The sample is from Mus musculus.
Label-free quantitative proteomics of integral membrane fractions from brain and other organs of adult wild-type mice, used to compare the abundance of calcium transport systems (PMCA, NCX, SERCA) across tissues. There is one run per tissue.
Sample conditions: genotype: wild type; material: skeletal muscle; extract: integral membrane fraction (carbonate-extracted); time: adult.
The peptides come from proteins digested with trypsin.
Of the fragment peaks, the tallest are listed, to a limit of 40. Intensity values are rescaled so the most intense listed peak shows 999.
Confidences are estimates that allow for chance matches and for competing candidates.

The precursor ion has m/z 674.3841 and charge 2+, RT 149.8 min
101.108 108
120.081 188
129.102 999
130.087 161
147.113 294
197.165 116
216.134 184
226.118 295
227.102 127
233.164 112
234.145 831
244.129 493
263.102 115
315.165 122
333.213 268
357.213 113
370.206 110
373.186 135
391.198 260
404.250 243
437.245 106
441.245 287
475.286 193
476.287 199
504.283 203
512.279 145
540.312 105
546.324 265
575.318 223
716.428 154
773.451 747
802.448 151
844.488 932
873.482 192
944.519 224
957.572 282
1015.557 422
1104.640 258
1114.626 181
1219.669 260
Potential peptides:
1. KDFLAGGIAAAVSK, 0.99
Modifications: none | Calculated mass: 1346.7558 Da | Precursor error: -1.6 ppm | Explained intensity: 90% | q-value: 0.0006 | Protein match: ADP/ATP translocase 1 (Slc25a4, P48962) | Measured neutral mass: 1346.754 Da | Peptide ends: one end was not made by the enzyme
Peak labels:
101.108 108 a1
120.081 188 immonium F
129.102 999 y1-H2O
130.087 161 y1-NH3
147.113 294 y1
197.165 116 unassigned
216.134 184 a2
226.118 295 b2-H2O
227.102 127 b2-NH3
233.164 112 unassigned
234.145 831 y2
244.129 493 b2
263.102 115 DF internal
315.165 122 unassigned
333.213 268 y3
357.213 113 unassigned
370.206 110 unassigned
373.186 135 b3-H2O
391.198 260 b3
404.250 243 y4
437.245 106 b9++
441.245 287 unassigned
475.286 193 y5
476.287 199 a4
504.283 203 b4
512.279 145 unassigned
540.312 105 unassigned
546.324 265 y6
575.318 223 b5
716.428 154 y8
773.451 747 y9
802.448 151 b8
844.488 932 y10
873.482 192 b9
944.519 224 b10
957.572 282 y11
1015.557 422 b11
1104.640 258 y12
1114.626 181 b12
1219.669 260 y13